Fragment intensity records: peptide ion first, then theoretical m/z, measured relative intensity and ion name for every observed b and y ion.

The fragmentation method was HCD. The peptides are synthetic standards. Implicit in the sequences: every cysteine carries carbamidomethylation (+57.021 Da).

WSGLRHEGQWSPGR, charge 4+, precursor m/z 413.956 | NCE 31
165.100 / 13.00 y_3++,
175.119 / 23.00 y_1,
232.140 / 10.00 y_2,
274.119 / 2.00 b_2,
329.193 / 100.00 y_3,
369.196 / 2.00 b_6++,
416.225 / 18.01 y_4,
433.717 / 5.00 b_7++,
462.228 / 10.00 b_8++,
526.257 / 14.00 b_9++,
600.325 / 3.00 b_5,
602.305 / 5.00 y_5,
605.297 / 2.00 y_10++,
737.384 / 4.00 b_6,
866.427 / 4.00 b_7,
923.448 / 3.00 b_8,
1051.507 / 3.00 b_9

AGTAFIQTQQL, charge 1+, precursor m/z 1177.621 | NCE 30
230.114 / 41.99 b_3,
260.160 / 36.01 y_2,
301.151 / 43.99 b_4,
388.219 / 9.00 y_3,
448.219 / 100.00 b_5,
489.267 / 17.00 y_4,
561.303 / 62.01 b_6,
617.325 / 22.00 y_5,
689.362 / 36.01 b_7,
790.409 / 14.00 b_8,
918.468 / 10.00 b_9,
1046.526 / 13.00 b_10

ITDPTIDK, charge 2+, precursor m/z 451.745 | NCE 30
147.113 / 4.00 y_1,
215.139 / 16.00 b_2,
262.140 / 12.00 y_2,
287.166 / 4.00 y_5++,
330.166 / 3.00 b_3,
375.224 / 11.00 y_3,
427.219 / 15.00 b_4,
476.271 / 7.00 y_4,
528.266 / 3.00 b_5,
573.324 / 100.00 y_5,
688.351 / 32.01 y_6,
789.399 / 47.00 y_7

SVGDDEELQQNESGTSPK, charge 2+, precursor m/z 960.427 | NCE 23
244.166 / 60.01 y_2,
331.198 / 60.01 y_3,
489.267 / 20.00 y_5,
576.299 / 39.99 y_6,
732.268 / 39.99 b_7,
819.384 / 60.01 y_8,
845.352 / 39.99 b_8,
867.377 / 100.00 y_16++,
947.443 / 100.00 y_9,
973.411 / 39.99 b_9,
1075.501 / 100.00 y_10,
1101.469 / 20.00 b_10,
1188.585 / 60.01 y_11,
1317.628 / 20.00 y_12

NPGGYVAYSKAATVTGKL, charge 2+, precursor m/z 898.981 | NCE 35
212.103 / 100.00 b_2,
260.197 / 25.00 y_2,
269.124 / 13.00 b_3,
317.218 / 36.01 y_3,
326.146 / 34.01 b_4,
418.266 / 43.99 y_4,
489.209 / 31.01 b_5,
588.278 / 21.00 b_6,
605.346 / 8.00 y_12++,
618.382 / 13.00 y_6,
659.315 / 16.00 b_7,
689.419 / 18.99 y_7,
760.456 / 18.01 y_8,
793.433 / 8.00 y_16++,
822.378 / 12.00 b_8,
841.959 / 23.00 y_17++,
888.551 / 13.00 y_9,
975.583 / 18.01 y_10,
1138.647 / 21.00 y_11,
1209.684 / 41.99 y_12,
1308.752 / 16.00 y_13

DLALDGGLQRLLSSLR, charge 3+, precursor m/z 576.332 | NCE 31
175.119 / 3.00 y_1,
229.118 / 33.01 b_2,
300.155 / 21.00 b_3,
413.239 / 2.00 b_4,
462.267 / 2.00 y_4,
486.801 / 1.00 y_8++,
543.343 / 1.00 y_9++,
571.854 / 3.00 y_10++,
575.351 / 1.00 y_5,
600.365 / 46.00 y_11++,
657.878 / 70.02 y_12++,
714.420 / 62.99 y_13++,
749.939 / 100.00 y_14++